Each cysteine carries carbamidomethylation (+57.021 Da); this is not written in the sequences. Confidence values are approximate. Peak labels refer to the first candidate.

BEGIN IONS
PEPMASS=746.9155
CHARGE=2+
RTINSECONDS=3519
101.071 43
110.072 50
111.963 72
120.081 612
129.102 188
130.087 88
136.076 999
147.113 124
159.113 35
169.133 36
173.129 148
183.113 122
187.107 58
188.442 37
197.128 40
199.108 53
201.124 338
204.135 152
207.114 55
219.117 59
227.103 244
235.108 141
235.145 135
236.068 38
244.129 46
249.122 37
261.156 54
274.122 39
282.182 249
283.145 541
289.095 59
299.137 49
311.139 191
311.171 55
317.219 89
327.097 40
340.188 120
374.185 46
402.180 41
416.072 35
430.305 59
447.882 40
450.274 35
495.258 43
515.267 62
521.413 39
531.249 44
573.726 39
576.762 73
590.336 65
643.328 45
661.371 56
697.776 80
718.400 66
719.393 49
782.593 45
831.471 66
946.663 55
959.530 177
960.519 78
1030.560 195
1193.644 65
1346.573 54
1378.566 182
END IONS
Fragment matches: 129.102 (y1-H2O) | 130.087 (y1-NH3) | 136.076 (imm. Y) | 147.113 (y1) | 173.129 (a2) | 183.113 (b2-H2O) | 187.107 (y2-NH3) | 201.124 (b2) | 204.135 (y2) | 207.114 (YA-CO internal) | 235.108 (YA internal) | 274.122 (CL internal) | 282.182 (b3-H2O) | 289.095 (GAC internal) | 317.219 (y3) | 402.180 (LGAC internal) | 430.305 (y4) | 590.336 (y5) | 661.371 (y6) | 718.400 (y7) | 831.471 (y8) | 959.530 (y10) | 1030.560 (y11) | 1193.644 (y12)
First choice: LSVYAGALGACLLGK (prob. 99%)
Mods: only the fixed ones | Formula: C67H113N17O19S | Bonds covered: 12 of 14

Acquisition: The sample: organism: Treponema pedis; material: cell pellet. Protease: trypsin. The experiment used Q Exactive as its mass spectrometer.